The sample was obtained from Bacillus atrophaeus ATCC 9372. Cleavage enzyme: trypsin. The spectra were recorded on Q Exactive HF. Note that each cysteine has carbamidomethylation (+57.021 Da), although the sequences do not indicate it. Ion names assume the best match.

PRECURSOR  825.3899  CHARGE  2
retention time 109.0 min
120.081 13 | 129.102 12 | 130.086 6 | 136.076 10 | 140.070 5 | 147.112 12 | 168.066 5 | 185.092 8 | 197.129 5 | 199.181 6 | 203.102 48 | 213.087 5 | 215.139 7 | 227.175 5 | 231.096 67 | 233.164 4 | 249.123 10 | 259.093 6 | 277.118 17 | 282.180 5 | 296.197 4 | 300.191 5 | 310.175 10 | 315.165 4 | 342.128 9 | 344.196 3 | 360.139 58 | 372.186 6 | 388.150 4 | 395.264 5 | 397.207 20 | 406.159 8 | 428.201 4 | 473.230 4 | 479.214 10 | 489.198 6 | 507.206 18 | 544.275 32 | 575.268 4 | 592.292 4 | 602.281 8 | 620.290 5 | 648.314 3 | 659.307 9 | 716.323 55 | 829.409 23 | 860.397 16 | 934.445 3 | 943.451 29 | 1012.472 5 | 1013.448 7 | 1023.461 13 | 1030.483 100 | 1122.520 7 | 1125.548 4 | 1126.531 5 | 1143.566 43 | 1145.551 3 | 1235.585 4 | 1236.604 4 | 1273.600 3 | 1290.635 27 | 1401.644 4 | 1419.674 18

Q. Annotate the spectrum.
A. {"imm F": 120.081, "y1-18": 129.102, "y1-17": 130.086, "imm Y": 136.076, "y1": 147.112, "a2": 203.102, "b2-18": 213.087, "b2": 231.096, "int(EF-28)": 249.123, "int(EE)": 259.093, "int(EF)": 277.118, "y2": 310.175, "int(LSN)": 315.165, "b3-18": 342.128, "b3": 360.139, "int(SNIG)": 372.186, "int(EEF-18)": 388.150, "y3": 397.207, "int(EEF)": 406.159, "a4": 479.214, "b4-18": 489.198, "b4": 507.206, "y4": 544.275, "a5": 592.292, "b5-18": 602.281, "b5": 620.290, "y5": 659.307, "y6": 716.323, "y7": 829.409, "b8": 934.445, "y8": 943.451, "y9-18": 1012.472, "y9-17": 1013.448, "y9": 1030.483, "y10-18": 1125.548, "y10-17": 1126.531, "y10": 1143.566, "y11-17": 1273.600, "y11": 1290.635, "y12": 1419.674}

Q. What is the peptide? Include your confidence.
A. TEEFLSNIGDFSYK
How sure: very strong, 99%
Alternative assignments: none in contention

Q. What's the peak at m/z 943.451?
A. The peak at m/z 943.451 comes from y8, that is, the last 8 residues (NIGDFSYK), charge 1+.

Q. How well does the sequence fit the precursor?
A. We calculate m/z 825.3883, so the error is +1.9 ppm.

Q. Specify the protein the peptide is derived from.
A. Spore membrane component (BATR1942_09340, A0ABM5LYI6), residues 100 to 113.

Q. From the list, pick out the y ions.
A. y1, y2, y3, y4, y5, y6, y7, y8, y9, y10, y11 and y12.